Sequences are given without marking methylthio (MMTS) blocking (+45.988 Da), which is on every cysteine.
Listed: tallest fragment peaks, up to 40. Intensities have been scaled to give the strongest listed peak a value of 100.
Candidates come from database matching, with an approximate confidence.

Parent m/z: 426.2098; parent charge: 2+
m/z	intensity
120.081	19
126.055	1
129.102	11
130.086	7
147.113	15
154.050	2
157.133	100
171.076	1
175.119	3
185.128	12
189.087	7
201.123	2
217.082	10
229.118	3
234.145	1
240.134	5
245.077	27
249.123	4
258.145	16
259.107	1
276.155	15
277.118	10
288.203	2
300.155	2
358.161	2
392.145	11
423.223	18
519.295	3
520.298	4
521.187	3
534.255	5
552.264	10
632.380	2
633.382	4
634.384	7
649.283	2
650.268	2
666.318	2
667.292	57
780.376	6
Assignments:
m/z 157.133: a(2)
m/z 667.292: y(5)
m/z 245.077: int(DE)
m/z 120.081: imm(F)
m/z 423.223: y(3)
m/z 258.145: y(2)-H2O
m/z 147.113: y(1)
m/z 276.155: y(2)
m/z 185.128: b(2)
m/z 129.102: y(1)-H2O
m/z 392.145: int(DEF)
m/z 217.082: int(DE-CO)
m/z 277.118: int(EF)
m/z 552.264: y(4)
m/z 130.086: y(1)-NH3
m/z 780.376: y(6)
m/z 534.255: y(4)-H2O
m/z 249.123: int(EF-CO)
m/z 229.118: int(ID)
m/z 521.187: int(DEFE)
m/z 650.268: y(5)-NH3
m/z 649.283: y(5)-H2O
m/z 358.161: int(IDE)
m/z 201.123: int(ID-CO)
m/z 300.155: b(3)
m/z 259.107: int(EF-H2O)
Peptide candidates:
  AIDEFEK - near certain, 99%
Mass error: -2.6 ppm; Bond coverage: 6 of 6; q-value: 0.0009

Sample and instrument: Taxon: Marchantia polymorpha. Protein cleavage by trypsin. MS instrument: Orbitrap Exploris 480 | fragmentation: HCD.